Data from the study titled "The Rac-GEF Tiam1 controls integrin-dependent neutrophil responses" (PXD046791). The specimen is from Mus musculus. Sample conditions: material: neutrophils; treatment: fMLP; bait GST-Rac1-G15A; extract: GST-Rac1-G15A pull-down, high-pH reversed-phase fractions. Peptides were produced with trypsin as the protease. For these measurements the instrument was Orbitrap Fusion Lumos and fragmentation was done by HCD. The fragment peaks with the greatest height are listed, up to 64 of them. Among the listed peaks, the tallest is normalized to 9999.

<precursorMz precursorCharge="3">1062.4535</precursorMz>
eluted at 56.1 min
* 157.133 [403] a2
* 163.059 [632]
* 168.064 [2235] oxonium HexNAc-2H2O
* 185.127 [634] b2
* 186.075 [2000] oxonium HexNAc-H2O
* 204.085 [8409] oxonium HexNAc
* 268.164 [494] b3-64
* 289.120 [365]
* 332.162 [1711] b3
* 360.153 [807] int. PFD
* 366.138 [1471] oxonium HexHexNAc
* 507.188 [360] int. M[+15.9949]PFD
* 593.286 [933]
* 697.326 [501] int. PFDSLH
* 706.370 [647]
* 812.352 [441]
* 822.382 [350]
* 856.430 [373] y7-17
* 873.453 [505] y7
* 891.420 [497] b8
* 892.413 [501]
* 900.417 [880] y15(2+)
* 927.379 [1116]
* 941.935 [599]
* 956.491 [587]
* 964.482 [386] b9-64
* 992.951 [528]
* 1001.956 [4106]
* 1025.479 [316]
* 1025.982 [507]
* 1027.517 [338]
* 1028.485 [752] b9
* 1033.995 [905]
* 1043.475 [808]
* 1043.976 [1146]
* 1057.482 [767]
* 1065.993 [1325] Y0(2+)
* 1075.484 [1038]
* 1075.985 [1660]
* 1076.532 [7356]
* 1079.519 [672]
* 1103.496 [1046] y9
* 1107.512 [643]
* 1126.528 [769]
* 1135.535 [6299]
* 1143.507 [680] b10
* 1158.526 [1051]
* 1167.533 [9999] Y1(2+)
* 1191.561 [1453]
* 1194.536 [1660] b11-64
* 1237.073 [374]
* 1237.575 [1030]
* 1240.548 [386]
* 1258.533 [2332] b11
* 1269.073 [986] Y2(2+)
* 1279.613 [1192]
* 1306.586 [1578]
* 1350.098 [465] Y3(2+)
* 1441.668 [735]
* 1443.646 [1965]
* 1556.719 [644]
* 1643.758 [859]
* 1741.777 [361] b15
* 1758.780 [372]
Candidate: ALM[+15.9949]PFDSLHDDPC[+57.0215]LLTN[+1054.3700]R
Chance of being right: 90%
Other possibilities: none
Elemental formula: C131H209N27O60S2
Matched intensity: 47%
Bonds covered: 7 of 17
Observed mass: 3184.339 Da